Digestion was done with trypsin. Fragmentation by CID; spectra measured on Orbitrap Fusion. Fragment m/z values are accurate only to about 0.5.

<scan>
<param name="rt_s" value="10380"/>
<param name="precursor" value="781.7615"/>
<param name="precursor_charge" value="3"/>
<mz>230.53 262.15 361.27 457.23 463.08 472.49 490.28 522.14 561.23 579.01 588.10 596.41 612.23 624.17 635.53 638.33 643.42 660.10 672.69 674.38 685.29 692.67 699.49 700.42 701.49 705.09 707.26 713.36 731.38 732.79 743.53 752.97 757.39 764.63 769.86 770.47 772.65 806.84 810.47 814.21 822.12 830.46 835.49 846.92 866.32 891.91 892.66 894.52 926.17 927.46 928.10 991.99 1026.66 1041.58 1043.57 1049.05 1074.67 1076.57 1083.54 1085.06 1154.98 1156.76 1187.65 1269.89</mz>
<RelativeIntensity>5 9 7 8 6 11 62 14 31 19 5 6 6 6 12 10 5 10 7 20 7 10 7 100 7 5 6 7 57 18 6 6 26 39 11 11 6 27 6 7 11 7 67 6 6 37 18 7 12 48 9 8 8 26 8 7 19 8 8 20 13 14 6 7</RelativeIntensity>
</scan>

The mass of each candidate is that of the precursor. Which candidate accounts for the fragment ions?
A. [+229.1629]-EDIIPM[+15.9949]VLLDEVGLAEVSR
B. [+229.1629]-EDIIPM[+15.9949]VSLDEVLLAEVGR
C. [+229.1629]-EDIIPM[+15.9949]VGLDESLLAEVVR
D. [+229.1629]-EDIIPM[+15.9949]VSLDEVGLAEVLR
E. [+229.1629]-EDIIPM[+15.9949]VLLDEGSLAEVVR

Choice A, [+229.1629]-EDIIPM[+15.9949]VLLDEVGLAEVSR. The number of matched b and y ions is 14 for A, 5 for B, 3 for C, 4 for D and 8 for E.

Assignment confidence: almost certain, 99%
Fragment assignments:
y2+ +SR	262.15
y3+ +V	361.27
y4+ +E	490.28
y5+ +A	561.23
y6+ +L	674.38
y7+ +G	731.38
y8+ +V	830.46
y10+ +DE	1074.67
y11+ +L	1187.65
b7+	1043.57
b8+ +L	1156.76
b8++	579.01
b9+ +L	1269.89
b9++	635.53
b11++ +DE	757.39
b12++ +V	806.84
b13++ +G	835.49
b14++ +L	891.91
b15++ +A	927.46
b16++ +E	991.99
b17++ +V	1041.58
b18++ +S	1085.06
y7-H2O+	713.36
b2-NH3+	457.23
b4+ or y13++	700.42